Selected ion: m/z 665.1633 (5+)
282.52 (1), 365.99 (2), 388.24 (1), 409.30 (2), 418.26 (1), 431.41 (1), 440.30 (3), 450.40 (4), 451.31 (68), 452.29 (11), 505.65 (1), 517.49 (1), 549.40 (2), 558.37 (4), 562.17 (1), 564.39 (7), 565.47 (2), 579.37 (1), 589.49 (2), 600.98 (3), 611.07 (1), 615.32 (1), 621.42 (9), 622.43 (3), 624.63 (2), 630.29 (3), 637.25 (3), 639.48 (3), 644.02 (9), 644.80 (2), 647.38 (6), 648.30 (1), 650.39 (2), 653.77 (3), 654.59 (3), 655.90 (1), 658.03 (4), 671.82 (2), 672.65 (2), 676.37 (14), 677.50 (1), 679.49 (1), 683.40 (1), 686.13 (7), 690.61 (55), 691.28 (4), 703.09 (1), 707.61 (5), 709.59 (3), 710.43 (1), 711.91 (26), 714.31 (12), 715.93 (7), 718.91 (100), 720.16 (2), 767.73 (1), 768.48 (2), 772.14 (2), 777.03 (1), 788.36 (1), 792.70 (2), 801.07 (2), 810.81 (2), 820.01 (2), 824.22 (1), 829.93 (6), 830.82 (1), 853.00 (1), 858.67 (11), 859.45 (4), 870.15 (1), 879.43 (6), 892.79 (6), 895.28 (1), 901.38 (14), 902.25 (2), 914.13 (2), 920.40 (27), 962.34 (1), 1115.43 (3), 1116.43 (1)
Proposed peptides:
* [TMTpro]-LTQTSGQSTHTHK[TMTpro]EPASGDEGIK[TMTpro] (prob. 0.99)
Theoretical neutral mass: 3320.7782 Da | Precursor mass error: +0.6 ppm | Explained intensity: 29% | Bonds covered: 4 of 22 | Residues whose order the peaks leave open: L1-Q3, T4-E20
Peak labels:
451.31 y1
920.40 b21+++
901.38 b20+++
452.29 y1 13C
621.42 y3
564.39 y2
647.38 b3
622.43 y3 13C
630.29 b3-NH3
565.47 y2 13C
648.30 b3 13C

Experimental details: The biological material was derived from Homo sapiens. The protease here was trypsin. For these measurements the instrument was Orbitrap Fusion Lumos and fragmentation was done by CID. The fragment scans are low resolution (about ±0.5 m/z).